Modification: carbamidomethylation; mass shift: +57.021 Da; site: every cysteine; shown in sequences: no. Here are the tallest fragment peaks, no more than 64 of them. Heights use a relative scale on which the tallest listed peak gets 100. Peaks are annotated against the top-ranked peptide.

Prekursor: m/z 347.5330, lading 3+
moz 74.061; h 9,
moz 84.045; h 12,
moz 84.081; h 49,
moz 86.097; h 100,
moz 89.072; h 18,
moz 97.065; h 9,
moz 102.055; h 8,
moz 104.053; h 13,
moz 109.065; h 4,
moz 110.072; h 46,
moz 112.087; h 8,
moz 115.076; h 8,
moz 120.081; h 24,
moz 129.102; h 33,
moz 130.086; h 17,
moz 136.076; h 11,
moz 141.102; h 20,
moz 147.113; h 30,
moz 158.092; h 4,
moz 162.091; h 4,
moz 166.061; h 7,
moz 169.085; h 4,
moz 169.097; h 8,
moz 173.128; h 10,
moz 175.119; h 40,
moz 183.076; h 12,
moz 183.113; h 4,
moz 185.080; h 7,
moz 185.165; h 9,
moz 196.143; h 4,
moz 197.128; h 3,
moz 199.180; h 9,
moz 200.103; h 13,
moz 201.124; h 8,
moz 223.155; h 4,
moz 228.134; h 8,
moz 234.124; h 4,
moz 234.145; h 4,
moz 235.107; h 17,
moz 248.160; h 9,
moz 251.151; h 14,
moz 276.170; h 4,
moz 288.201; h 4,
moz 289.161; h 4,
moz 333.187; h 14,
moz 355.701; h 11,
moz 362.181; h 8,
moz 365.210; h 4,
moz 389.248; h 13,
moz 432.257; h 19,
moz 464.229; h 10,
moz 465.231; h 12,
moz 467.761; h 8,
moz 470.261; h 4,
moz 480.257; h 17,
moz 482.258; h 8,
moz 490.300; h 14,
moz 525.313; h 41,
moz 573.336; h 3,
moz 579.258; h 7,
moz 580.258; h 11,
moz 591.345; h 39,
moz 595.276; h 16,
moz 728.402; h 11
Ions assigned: 74.061 -> imm(T), 84.045 -> imm(Q-NH3), 86.097 -> imm(L/I), 110.072 -> imm(H), 112.087 -> imm(R-NH3), 158.092 -> y1-NH3, 175.119 -> y1, 183.076 -> b2-NH3, 200.103 -> b2, 288.201 -> y2, 355.701 -> y6-H2O 2+, 389.248 -> y3, 480.257 -> int(QLHT), 490.300 -> y4, 573.336 -> y5-H2O, 591.345 -> y5, 728.402 -> y6
Rank 1: AQLHTTTLR
How sure: 99%
Molecular formula: C44H77N15O14; Explained intensity: 39%; Backbone bonds with an ion: 7 of 8; Organism: Mus musculus; Observed mass: 1039.577 Da

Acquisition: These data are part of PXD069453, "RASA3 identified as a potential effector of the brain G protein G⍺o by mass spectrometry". Sample species: Mus musculus. Sample details: material: whole brain lysate immunoprecipitate; treatment: control IgG IP; extract: gel plug in-gel tryptic digest. The sample was digested using trypsin. Run on Q Exactive Plus.